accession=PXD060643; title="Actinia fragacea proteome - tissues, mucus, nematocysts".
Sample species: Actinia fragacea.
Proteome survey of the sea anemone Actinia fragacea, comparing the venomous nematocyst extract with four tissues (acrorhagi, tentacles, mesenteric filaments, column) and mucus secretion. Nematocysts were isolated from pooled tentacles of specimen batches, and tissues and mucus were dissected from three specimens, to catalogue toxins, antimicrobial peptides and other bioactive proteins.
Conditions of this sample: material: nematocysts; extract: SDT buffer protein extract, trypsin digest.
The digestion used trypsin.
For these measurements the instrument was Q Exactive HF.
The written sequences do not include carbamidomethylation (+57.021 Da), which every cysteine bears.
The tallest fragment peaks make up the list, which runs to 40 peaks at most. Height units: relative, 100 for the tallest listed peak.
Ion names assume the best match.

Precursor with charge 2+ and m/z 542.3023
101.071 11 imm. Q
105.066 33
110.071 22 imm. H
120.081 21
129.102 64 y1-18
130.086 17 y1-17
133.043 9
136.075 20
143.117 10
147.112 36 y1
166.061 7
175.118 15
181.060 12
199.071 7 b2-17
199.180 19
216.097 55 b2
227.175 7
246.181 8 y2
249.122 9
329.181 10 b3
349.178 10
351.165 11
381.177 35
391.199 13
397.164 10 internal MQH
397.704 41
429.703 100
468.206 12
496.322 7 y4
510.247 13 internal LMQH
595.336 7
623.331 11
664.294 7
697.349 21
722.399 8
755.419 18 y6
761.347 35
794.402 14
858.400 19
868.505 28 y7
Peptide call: SQLMQHIVK
Probability: 99%
Mods: none
Calculated monoisotopic mass: 1082.5906 Da
Mass error: -0.6 ppm
Intensity explained: 38%
Bonds covered: 5 of 8
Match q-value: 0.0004
From protein: S-adenosylmethionine synthase (LOC116303935, A0A6P8IT12)
Protein positions: 233-241
Measured neutral mass: 1082.590 Da